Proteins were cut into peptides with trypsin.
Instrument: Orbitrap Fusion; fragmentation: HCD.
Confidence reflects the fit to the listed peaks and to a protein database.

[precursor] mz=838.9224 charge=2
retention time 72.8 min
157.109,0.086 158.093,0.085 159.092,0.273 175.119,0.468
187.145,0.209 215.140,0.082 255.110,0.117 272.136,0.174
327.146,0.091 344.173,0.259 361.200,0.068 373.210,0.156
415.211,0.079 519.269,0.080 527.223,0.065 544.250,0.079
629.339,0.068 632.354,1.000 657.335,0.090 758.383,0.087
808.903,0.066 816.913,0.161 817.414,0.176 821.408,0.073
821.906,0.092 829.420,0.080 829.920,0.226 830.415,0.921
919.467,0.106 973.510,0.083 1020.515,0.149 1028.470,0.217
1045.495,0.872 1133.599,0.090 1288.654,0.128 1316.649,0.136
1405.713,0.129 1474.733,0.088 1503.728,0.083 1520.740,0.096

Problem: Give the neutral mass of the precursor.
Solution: First m/z − 1.00728, then × 2: 1675.830 Da.

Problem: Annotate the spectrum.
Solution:
y1 +R 175.119
y2 +W 361.200
y4 +SA 519.269
y5 +I 632.354
y8 +ATD 919.467
y9 +T 1020.515
y10 +L 1133.599
y13 +ASN 1405.713
y14 +D 1520.740
b2 +RD 272.136
b5 +ASN 544.250
b6 +L 657.335
b7 +T 758.383
b8 +A 829.420
b8 2+ 415.211
b10 +TD 1045.495
b13 +ISA 1316.649
y1-H2O 157.109
y1-NH3 158.093
y2-NH3 344.173
b2-NH3 255.110
b5-NH3 527.223
b10-NH3 1028.470
a6 629.339
a13 1288.654
parent-H2O 2+ 829.920
parent-NH3 2+ 830.415
internal-LT-CO 187.145
internal-LT 215.140
W immonium 159.092

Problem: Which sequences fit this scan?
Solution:
* RDASNLTATDISAWR (confidence 99%)

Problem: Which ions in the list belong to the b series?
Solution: b2, b5, b6, b7, b8, b10 and b13.

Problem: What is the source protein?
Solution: Hep/Hag repeat protein (HMPREF0397_0591, D5RBK6), residues 279 to 293.